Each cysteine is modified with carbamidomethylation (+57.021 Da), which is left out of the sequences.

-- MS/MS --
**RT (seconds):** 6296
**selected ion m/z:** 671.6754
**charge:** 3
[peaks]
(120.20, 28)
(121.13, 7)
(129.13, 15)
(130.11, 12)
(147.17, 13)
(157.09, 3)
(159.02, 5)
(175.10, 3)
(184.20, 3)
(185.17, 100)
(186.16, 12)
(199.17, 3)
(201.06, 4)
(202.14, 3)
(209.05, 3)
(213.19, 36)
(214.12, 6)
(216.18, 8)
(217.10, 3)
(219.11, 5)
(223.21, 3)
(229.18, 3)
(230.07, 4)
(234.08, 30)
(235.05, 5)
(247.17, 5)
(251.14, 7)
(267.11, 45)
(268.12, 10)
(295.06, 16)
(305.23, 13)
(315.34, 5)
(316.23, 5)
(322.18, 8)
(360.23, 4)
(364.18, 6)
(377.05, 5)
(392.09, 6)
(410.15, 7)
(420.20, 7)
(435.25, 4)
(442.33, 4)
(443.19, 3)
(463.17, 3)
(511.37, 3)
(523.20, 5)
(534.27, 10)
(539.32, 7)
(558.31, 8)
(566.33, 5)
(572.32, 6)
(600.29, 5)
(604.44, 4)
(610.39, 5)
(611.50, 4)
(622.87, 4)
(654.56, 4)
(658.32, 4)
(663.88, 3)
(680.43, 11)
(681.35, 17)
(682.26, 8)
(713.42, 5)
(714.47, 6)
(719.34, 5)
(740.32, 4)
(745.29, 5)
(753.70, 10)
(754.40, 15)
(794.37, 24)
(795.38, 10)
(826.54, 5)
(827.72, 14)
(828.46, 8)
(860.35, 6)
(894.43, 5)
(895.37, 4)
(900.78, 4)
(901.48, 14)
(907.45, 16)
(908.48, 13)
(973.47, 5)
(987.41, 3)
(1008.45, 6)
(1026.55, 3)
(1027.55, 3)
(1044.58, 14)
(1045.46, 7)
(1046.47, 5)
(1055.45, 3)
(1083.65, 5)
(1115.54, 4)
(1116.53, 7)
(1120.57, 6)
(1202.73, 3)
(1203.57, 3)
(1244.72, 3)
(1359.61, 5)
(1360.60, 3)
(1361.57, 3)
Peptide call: LVFFFDEAHLLFNDASK (0.99)
PTMs: none; Formula: C97H137N21O26; Mass error: +0.0 ppm; Explained intensity: 50%; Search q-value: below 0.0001
Explained peaks:
* 185.17 = a2
* 213.19 = b2
* 234.08 = y2
* 120.20 = immonium F
* 794.37 = y7
* 681.35 = y6
* 907.45 = y8
* 129.13 = y1-H2O
* 1044.58 = y9
* 827.72 = y14++
* 305.23 = y3
* 147.17 = y1
* 680.43 = y12++
* 534.27 = y5
* 795.38 = y7 isotope
* 753.70 = y13++
* 558.31 = y10++
* 682.26 = y6 isotope
* 216.18 = y2-H2O
* 1045.46 = y9 isotope
* 420.20 = y4
* 610.39 = b10++
* 1359.61 = y12
* 360.23 = b3
* 1115.54 = y10
* 622.87 = y11++
* 1360.60 = y12 isotope
* 1244.72 = y11

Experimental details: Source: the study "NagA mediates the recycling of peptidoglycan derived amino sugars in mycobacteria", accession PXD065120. Sample source (organism): Mycolicibacterium smegmatis. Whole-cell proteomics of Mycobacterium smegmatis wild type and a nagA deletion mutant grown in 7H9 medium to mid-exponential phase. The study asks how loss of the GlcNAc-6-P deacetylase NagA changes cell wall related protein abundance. The sample: material: whole cells; medium: Middlebrook 7H9; time: mid-exponential phase (OD600 0.8); genotype: nagA deletion mutant. Protease used: trypsin. The instrument in this experiment was Orbitrap Fusion. Low-resolution MS/MS; allow 0.5 m/z on fragment masses.